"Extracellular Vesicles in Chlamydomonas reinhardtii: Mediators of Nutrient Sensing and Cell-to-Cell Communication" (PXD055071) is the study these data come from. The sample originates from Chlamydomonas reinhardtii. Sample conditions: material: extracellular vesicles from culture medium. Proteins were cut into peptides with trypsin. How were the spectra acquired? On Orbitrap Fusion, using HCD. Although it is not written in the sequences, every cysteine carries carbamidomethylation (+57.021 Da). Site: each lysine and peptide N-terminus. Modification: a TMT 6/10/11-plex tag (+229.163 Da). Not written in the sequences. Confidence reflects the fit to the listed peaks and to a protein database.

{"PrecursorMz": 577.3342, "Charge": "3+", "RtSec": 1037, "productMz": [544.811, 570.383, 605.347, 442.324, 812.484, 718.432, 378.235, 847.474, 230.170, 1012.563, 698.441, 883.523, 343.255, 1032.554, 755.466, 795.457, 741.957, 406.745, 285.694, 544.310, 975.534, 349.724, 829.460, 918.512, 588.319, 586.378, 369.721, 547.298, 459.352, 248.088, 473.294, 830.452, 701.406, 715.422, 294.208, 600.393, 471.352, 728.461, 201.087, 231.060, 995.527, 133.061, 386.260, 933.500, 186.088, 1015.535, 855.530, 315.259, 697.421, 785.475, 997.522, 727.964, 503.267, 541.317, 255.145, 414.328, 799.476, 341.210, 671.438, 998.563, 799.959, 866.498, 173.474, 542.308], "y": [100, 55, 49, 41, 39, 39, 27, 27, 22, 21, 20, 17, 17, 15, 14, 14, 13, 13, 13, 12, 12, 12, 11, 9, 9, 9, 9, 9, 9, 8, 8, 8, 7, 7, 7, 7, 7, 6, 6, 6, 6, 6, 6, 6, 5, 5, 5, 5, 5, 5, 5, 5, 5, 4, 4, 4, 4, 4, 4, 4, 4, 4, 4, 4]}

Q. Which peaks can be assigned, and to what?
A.
y1 133.061
y2 248.088
y3 605.347
y4 718.432
y5 847.474
y6 918.512
y7 975.534
y8 1032.554
b1 343.255
b2 442.324
b3 570.383
b4 698.441
b5 755.466
b6 812.484
b7 883.523
b8 1012.563
b10²⁺ 741.957
b11²⁺ 799.476
y2-NH3 231.060
y3-NH3 588.319
y4-NH3 701.406
y5-H2O 829.460
y5-NH3 830.452
y8-NH3 1015.535
b6-NH3 795.457
b7-NH3 866.498
a1 315.259
a2 414.328
a7 855.530
internal QG 186.088
internal AE 201.087
internal LK 471.352
internal KD 473.294
internal LKD 586.378
internal ELK 600.393
internal ELKD 715.422
cleaved tag 230.170

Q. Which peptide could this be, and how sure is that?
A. LVQQGGAELKDN (0.99)

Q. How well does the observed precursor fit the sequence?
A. The m/z calculates to 577.3331, so the error is +1.8 ppm.

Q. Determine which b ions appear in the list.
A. b1, b2, b3, b4, b5, b6, b7, b8, b10 and b11.